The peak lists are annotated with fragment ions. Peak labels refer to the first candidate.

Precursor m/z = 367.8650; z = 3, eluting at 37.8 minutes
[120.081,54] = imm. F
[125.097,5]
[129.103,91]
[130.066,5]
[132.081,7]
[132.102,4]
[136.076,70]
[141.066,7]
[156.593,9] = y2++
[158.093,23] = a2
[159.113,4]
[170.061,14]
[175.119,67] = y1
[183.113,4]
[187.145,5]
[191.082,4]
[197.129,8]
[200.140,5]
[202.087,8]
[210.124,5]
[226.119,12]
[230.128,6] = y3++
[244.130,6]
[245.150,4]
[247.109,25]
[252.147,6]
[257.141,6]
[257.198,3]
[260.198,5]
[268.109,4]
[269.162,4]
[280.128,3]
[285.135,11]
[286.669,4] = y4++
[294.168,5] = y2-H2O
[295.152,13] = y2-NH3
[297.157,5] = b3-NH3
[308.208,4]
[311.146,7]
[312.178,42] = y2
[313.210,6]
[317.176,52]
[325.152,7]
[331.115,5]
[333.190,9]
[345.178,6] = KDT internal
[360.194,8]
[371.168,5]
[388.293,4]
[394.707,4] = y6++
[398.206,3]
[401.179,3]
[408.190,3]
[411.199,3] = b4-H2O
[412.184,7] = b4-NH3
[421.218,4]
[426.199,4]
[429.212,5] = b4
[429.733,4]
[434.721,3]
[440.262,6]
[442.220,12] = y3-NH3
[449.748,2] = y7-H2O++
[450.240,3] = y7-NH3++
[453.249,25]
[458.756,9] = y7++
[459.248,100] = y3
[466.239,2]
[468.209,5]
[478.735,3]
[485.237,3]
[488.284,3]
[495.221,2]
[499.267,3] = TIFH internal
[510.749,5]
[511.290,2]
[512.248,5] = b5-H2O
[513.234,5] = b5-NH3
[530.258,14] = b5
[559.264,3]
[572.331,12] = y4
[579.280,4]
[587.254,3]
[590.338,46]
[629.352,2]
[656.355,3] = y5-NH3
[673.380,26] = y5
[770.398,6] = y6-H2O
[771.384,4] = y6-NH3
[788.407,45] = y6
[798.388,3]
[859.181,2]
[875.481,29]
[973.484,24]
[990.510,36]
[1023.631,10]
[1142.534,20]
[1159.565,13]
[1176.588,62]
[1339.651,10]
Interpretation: NAKDTIFHR (prob. 99%)
Mods: none | Calculated monoisotopic mass: 1100.5727 Da | Cleavages seen: 7 of 8 | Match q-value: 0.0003 | From protein: Bromodomain and PHD finger-containing protein 3 (BRPF3, Q9ULD4) | Order taken from the database: N1-A2

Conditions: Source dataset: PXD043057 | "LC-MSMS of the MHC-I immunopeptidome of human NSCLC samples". Organism of origin: Homo sapiens. Recorded for this sample: material: lung tumor tissue; clinical group: non-small cell lung carcinoma; extract: MHC class I immunoprecipitation (W6/32), eluted peptides. Enzyme field: none; sample not digested. Instrument of acquisition: orbitrap.